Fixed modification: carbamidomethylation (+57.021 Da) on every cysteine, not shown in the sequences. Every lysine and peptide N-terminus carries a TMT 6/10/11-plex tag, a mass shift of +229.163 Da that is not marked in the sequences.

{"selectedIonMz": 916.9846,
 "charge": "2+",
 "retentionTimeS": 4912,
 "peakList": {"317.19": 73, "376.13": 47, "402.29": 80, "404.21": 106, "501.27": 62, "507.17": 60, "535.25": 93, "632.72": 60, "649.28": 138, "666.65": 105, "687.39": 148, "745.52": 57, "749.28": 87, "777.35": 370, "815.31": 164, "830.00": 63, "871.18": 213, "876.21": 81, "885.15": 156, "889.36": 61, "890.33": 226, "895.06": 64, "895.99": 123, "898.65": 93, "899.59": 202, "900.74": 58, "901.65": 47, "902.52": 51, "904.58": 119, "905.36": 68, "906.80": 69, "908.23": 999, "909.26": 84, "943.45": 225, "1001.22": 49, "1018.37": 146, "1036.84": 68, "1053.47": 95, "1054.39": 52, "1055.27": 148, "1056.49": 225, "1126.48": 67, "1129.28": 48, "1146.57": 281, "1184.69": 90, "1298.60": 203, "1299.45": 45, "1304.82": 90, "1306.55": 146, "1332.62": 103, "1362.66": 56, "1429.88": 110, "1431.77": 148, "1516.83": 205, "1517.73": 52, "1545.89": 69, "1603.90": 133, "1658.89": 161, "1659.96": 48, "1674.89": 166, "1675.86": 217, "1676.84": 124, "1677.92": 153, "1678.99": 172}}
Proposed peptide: SSMNQLQQWVNLR (almost certain, 99%)
Formula: C76[13C]4H130N23[15N]O23S | Theoretical neutral mass: 1831.9566 Da | Mass error: -1.1 ppm | Share of listed intensity explained: 57% | Backbone bonds with an ion: 12 of 12 | From protein: Pleckstrin homology domain-containing family A member 6 (Plekha6, Q7TQG1) | Protein positions: 313-325 | Organism: Mus musculus | Precursor neutral mass: 1831.955 Da | Order not fixed by the main ion series: none
Assignments:
  317.19 b1
  376.13 a2
  402.29 y3
  404.21 b2
  501.27 y4
  507.17 a3
  535.25 b3
  649.28 b4
  687.39 y5
  749.28 a5
  777.35 b5
  815.31 y6
  890.33 b6
  908.23 prec-H2O++
  943.45 y7
  1018.37 b7
  1056.49 y8
  1146.57 b8
  1184.69 y9
  1298.60 y10
  1299.45 y10 isotope
  1332.62 b9
  1429.88 y11
  1431.77 b10
  1516.83 y12
  1545.89 b11
  1658.89 b12
  1659.96 b12 isotope

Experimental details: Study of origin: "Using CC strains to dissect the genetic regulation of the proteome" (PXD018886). The sample material stems from Mus musculus. The sample: material: liver; strain: Collaborative Cross inbred strains (mixed); mixed: 10 Collaborative Cross mice of both sexes plus pooled reference channel. Enzymatic digestion was performed using trypsin. Fragment spectra were generated by CID and measured on Orbitrap Fusion Lumos. MS2 resolution: low (0.5 m/z tolerance).